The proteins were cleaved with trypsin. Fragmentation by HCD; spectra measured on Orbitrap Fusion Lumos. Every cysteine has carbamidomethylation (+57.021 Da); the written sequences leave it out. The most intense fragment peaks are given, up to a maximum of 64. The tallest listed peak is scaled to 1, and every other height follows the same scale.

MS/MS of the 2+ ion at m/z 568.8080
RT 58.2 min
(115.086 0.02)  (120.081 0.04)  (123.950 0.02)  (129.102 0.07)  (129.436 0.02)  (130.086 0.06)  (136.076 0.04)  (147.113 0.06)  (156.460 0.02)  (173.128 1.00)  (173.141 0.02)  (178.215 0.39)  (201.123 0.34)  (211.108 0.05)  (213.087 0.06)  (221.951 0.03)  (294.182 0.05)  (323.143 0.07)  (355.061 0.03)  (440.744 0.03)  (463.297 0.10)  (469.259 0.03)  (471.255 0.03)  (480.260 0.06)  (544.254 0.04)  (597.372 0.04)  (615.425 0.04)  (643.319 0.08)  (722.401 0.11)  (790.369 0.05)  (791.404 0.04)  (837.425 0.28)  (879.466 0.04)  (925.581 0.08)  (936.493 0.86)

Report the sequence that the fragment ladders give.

The precursor m/z of 568.8080 at charge 2+ translates to a neutral mass of 1135.601 Da.

From a start of water plus a proton (19.018), the y ions read from the C-terminal end:
y1 147.113: +128.095 = K
y2 294.182: +147.069 = F
y3 480.260: +186.078 = W
y ion 722.401: +242.141 = a gap (could be E + L/I, or K + N, in either order)
y ion 837.425: +115.024 = D
y ion 936.493: +99.068 = V
Taking the last y ion from MH+ leaves 200.12 = a gap (could be L/I + S, or T + V, in either order)

Combined: (200.12 Da)VD(242.141 Da)WFK. These steps give only the mass of each gap.

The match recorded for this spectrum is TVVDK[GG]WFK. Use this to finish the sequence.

The gap of 200.12 is TV, calculated 200.116.
The gap of 242.141 is K[GG], calculated 242.138.
The whole peptide comes to 1135.603 Da, against 1135.601 measured.

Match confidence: confident, 99%
Identified fragments: F immonium = 120.081, y1-H2O = 129.102, y1-NH3 = 130.086, y1 = 147.113, a2 = 173.128, b2 = 201.123, y2 = 294.182, y3 = 480.260, DK[GG]W internal = 544.254, VDK[GG]W internal = 643.319, y4 = 722.401, y5 = 837.425, y6 = 936.493